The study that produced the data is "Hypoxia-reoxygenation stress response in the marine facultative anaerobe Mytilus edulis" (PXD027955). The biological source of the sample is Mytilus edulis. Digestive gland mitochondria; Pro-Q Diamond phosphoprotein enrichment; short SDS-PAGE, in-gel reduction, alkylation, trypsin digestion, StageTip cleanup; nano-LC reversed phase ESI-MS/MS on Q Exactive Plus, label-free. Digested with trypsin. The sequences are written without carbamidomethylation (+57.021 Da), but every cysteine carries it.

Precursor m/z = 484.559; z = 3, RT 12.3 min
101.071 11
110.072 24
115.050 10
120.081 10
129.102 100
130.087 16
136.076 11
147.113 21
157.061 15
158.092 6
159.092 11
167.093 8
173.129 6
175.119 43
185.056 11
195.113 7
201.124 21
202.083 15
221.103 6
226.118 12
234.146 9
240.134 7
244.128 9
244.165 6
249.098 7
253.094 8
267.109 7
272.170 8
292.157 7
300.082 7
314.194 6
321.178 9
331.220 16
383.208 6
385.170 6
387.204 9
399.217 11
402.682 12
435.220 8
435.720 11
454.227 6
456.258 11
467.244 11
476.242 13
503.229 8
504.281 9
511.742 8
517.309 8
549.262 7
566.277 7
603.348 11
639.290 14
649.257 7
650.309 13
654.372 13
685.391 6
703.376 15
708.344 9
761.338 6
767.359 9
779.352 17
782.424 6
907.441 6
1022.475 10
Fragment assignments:
m/z 147.113: y1 +K
m/z 234.146: y2 +S
m/z 321.178: y3 +S
m/z 435.220: y4 +N
m/z 549.262: y5 +N
m/z 650.309: y6 +T
m/z 779.352: y7 +E
m/z 907.441: y8 +K
m/z 454.227: y8^2
m/z 1022.475: y9 +D
m/z 511.742: y9^2
m/z 202.083: b2 +SN
m/z 129.102: y1-H2O
m/z 130.087: y1-NH3
m/z 761.338: y7-H2O
m/z 503.229: y9-NH3^2
m/z 185.056: b2-NH3
m/z 300.082: b3-NH3
Possible identities:
1) SNDIDKETNNSSK (confidence 0.99)
Modified residues: none | Calculated mass: 1450.6536 Da | Share of listed intensity explained: 36% | Cleavages seen: 10 of 12 | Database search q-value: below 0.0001 | Residues the ladder does not order: S1-N2, D3-I4